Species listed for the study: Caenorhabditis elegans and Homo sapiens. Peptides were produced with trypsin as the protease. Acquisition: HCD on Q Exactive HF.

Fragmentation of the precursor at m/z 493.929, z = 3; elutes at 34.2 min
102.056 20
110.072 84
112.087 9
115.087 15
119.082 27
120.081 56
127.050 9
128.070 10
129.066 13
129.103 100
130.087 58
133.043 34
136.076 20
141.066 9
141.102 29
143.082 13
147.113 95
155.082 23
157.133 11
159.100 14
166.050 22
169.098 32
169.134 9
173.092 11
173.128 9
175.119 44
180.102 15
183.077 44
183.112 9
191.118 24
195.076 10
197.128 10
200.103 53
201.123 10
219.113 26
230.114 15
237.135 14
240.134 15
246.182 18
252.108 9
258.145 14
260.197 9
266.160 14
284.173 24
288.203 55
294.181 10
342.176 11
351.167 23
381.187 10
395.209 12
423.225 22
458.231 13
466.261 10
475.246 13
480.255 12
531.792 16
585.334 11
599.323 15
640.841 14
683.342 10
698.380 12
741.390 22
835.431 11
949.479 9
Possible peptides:
  AQAFLNHVK(cm)EHK (prob. 75%)
Observed mass: 1478.765 Da
Annotated peaks:
102.056 → E immonium
110.072 → H immonium
120.081 → F immonium
129.103 → y1-18
130.087 → y1-17
147.113 → y1
183.077 → b2-17
200.103 → b2
266.160 → y2-18
284.173 → y2
395.209 → y3-18
475.246 → y7^2
531.792 → y8^2
599.323 → y4
640.841 → y10^2
698.380 → y5
835.431 → y6
949.479 → y7